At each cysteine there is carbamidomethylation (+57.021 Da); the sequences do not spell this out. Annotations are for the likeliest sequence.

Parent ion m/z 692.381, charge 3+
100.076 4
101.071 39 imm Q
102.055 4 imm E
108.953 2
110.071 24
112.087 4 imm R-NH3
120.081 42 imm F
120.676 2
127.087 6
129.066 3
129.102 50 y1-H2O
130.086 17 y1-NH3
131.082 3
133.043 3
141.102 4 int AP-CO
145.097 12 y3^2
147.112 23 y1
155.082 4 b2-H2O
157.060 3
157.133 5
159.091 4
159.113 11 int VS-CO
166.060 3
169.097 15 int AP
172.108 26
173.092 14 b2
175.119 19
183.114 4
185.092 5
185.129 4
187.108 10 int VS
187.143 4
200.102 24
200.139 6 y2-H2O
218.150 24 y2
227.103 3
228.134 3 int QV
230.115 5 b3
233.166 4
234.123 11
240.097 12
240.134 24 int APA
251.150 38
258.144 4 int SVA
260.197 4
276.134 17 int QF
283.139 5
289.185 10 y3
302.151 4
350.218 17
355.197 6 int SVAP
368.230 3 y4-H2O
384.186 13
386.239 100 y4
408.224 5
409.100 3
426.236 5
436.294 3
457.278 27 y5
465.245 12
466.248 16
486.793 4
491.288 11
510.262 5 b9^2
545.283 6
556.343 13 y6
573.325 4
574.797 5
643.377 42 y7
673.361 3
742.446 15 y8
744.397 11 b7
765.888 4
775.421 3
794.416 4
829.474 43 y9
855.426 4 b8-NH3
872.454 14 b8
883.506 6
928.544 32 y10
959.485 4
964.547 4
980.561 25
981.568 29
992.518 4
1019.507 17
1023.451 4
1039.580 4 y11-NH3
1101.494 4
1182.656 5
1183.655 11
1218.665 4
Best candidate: ATGRKTEQFQVSVSVAPAAK
Estimated probability: 99%
Formula: C90H151N27O29 | Explained intensity: 59% | Cleavages seen: 15 of 19 | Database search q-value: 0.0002 | Organism: Bos taurus | Neutral mass: 2074.121 Da

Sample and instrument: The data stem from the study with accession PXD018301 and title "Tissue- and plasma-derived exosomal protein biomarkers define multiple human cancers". Species in the dataset: Homo sapiens and Mus musculus. Recorded for this sample: strain: Pan02 (pancreatic cancer cell line); material: exosomes from cell culture supernatant; extract: sequential ultracentrifugation, tryptic digest. Peptides were produced with trypsin as the protease. Fragmentation method: HCD.